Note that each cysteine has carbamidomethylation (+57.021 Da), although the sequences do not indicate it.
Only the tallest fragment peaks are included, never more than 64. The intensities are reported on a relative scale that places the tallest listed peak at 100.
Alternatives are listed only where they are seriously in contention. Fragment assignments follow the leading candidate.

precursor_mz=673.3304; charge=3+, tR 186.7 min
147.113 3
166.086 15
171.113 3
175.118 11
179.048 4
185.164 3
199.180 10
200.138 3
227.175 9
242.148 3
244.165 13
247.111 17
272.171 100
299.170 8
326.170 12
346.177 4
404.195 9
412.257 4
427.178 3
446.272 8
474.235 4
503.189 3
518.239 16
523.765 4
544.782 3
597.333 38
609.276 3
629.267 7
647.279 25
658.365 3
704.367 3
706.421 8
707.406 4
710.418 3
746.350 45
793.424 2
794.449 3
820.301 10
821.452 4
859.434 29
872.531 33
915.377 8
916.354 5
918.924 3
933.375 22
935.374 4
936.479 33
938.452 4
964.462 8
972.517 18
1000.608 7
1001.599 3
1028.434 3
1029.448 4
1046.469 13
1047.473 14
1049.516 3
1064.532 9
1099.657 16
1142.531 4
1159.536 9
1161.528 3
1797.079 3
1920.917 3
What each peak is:
147.113 y1
244.165 y2
404.195 y3
518.239 y4
647.279 y5
746.350 y6
859.434 y7
972.517 y8
820.301 b8
933.375 b9
1046.469 b10
1159.536 b11
629.267 y5-H2O
915.377 b9-H2O
916.354 b9-NH3
1029.448 b10-NH3
1142.531 b11-NH3
503.189 int. VENC
1047.473 b10 isotope
Best match: GMGM[Oxidation]NSPELLLLVENCPK
Match probability: 0.55
Next best: GM[Oxidation]GMNSPELLLLVENCPK, probability 0.40
Protein match: Symplekin (SYMPK, Q92797) | Position in protein: 833-850 | Protein's organism: Homo sapiens

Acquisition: The biological material was derived from Homo sapiens. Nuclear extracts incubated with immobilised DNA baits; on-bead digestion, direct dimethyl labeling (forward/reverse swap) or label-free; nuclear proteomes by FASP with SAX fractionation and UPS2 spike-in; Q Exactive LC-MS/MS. Recorded for this sample: strain: K562; treatment: none (nuclear proteome); extract: nuclear extract, FASP digest; method: label-free, SAX fractionation; fraction: SAX pH 6. Digestion of the proteins employed trypsin. Precursor fragmentation: HCD.